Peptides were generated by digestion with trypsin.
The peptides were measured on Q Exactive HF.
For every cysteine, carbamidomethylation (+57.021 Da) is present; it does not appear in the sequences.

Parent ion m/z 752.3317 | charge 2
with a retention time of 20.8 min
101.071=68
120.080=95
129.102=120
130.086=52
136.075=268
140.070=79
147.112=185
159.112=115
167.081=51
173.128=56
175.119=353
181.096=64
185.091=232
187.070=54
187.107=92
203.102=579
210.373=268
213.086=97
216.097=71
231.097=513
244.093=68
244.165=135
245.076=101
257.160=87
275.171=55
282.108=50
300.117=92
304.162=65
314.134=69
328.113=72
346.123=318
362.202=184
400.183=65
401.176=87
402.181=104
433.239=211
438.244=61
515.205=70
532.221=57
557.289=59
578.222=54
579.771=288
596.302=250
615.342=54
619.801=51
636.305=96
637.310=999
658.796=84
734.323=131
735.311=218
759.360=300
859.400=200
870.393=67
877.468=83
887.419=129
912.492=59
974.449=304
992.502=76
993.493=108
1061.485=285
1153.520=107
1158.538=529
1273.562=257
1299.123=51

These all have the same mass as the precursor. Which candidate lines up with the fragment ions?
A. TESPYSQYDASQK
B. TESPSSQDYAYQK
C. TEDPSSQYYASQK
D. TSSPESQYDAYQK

TEDPSSQYYASQK, option C. Number of matched b and y ions: 6 for A, 4 for B, 14 for C and 2 for D.

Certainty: very high
Assigned peaks:
ion	m/z
immonium Q	101.071
y1-H2O	129.102
y1-NH3	130.086
immonium Y	136.075
y1	147.112
internal-PS-H2O	167.081
internal-PS	185.091
a2	203.102
b2-H2O	213.086
internal-SQ	216.097
b2	231.097
internal-ED	245.076
y2-H2O	257.160
y2	275.171
internal-DPS-H2O	282.108
internal-DPS	300.117
b3-H2O	328.113
b3	346.123
y3	362.202
internal-PSSQ	400.183
y4	433.239
y10(2+)	579.771
y5	596.302
y6	759.360
y7-NH3	870.393
y7	887.419
y8	974.449
y9	1061.485
y10	1158.538
y11	1273.562